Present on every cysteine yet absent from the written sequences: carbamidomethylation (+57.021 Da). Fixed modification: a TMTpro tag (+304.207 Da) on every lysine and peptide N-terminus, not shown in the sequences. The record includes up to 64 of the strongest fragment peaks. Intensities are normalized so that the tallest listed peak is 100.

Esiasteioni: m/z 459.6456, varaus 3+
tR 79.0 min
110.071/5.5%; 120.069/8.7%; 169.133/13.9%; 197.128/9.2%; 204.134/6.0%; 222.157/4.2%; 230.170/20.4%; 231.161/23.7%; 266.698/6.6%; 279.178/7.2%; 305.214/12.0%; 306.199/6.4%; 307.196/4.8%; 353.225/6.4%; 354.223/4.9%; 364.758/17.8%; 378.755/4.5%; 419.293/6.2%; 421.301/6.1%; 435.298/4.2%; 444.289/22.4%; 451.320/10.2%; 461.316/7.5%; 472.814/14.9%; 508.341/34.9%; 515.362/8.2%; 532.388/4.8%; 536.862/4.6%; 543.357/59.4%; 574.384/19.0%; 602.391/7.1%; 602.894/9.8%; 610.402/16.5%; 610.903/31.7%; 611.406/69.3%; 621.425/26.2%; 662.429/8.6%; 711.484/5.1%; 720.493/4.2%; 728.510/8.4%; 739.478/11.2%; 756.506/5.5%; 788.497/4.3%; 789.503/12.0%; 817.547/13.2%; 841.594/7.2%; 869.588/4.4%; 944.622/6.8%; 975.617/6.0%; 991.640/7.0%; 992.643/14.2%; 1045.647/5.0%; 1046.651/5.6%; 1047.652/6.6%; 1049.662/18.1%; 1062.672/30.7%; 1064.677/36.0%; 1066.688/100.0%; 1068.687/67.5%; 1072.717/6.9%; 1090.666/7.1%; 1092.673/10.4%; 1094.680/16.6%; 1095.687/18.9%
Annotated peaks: [(451.320, "y1 +K"), (508.341, "y2 +G"), (621.425, "y3 +L"), (720.493, "y4 +V"), (817.547, "y5 +P"), (461.316, "b1 +R"), (231.161, "b1^2"), (756.506, "b4 +VPV"), (378.755, "b4^2"), (869.588, "b5 +L"), (435.298, "b5^2"), (543.357, "b2-NH3"), (739.478, "b4-NH3"), (532.388, "a2"), (728.510, "a4"), (841.594, "a5"), (305.214, "cleaved tag")]
Ranked matches: {"RVPVLGK": 0.99}
Mods: only the fixed ones
Calculated mass: 1375.9161 Da
Matched intensity: 25%
Bonds covered: 6 of 6
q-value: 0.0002
Protein: Leucine--tRNA ligase, cytoplasmic (LARS1, Q9P2J5)
Species: Homo sapiens
Neutral mass: 1375.915 Da
Order not shown by the fragments: none

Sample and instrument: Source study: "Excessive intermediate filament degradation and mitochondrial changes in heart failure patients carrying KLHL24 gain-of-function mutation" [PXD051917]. This one is from Homo sapiens. Protease: trypsin. Tandem mass spectra were obtained on Orbitrap Exploris 480 by means of HCD fragmentation.